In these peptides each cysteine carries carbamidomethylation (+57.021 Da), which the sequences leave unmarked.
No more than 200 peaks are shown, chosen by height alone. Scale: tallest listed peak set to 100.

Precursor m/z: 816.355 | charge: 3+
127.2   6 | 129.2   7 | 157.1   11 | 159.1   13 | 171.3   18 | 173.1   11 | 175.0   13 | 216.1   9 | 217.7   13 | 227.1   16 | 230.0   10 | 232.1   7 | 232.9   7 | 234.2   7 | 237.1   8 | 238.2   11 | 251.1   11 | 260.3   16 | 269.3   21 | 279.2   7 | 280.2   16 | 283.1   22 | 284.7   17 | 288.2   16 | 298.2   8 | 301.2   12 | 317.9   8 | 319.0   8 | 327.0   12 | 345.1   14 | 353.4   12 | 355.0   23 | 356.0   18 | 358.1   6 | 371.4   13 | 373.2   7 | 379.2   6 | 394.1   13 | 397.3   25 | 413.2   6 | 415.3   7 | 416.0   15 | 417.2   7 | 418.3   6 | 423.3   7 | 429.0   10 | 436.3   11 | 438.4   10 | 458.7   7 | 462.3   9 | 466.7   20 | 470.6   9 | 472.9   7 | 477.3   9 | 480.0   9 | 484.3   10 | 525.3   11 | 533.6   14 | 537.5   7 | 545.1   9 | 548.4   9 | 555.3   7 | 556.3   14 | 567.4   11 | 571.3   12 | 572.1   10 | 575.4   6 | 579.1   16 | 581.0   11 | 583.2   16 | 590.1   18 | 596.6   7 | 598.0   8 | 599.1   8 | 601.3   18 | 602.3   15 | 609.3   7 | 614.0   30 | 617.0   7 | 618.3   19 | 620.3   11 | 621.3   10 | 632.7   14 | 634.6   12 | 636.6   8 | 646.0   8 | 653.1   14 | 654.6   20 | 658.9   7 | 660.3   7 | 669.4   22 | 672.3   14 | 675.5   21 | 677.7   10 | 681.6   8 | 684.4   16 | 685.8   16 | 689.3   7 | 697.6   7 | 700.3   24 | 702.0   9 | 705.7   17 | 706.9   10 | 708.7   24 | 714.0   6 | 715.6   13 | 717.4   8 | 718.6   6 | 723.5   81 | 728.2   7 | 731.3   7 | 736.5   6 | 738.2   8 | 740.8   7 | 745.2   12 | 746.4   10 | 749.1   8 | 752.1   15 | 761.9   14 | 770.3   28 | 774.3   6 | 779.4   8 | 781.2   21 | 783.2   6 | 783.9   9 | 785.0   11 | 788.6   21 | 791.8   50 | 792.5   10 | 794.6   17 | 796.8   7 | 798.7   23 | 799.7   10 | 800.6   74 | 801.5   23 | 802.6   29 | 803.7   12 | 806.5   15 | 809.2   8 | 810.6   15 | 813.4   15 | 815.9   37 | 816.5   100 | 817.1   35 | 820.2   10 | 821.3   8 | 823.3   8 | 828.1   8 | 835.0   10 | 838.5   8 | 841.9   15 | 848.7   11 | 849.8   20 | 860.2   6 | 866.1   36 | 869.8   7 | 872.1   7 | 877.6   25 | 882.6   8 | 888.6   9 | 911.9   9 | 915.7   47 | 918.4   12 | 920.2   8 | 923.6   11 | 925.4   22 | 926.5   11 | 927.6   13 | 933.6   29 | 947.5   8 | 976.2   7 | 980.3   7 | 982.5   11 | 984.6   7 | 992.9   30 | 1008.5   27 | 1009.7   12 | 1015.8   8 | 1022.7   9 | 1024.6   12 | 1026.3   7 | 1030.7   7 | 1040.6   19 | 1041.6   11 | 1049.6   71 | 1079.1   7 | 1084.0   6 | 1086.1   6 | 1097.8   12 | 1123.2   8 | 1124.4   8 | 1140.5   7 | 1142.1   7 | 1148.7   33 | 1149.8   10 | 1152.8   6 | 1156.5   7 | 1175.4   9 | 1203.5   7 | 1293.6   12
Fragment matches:
260.3	y2
462.3	y4
609.3	y5
838.5	y7
925.4	y8
1040.6	y9
1203.5	y10
800.6	y14^2
866.1	y15^2
915.7	y16^2
1008.5	y17^2
1123.2	y19^2
618.3	b5
717.4	b6
761.9	b13^2
358.1	y3-NH3
614.0	b11-H2O^2
723.5	y6 or y12^2
159.1	imm(W)
926.5	y8 M+1
1041.6	y9 M+1
Peptide candidates:
1. SDDNWVMPGKNYDSN(+0.98)NFSDLK (confidence 0.30)

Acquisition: The sample under study is from Methylorubrum extorquens PA1. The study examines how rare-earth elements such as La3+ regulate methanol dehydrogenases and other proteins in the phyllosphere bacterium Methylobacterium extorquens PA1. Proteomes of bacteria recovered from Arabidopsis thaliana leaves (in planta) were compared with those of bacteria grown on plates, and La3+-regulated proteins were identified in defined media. Sample conditions: strain: PA1; material: bacterial cells. For digestion, trypsin was used. Instrument used: Orbitrap Fusion. Fragmentation used: HCD. Low-resolution MS/MS; allow 0.5 m/z on fragment masses.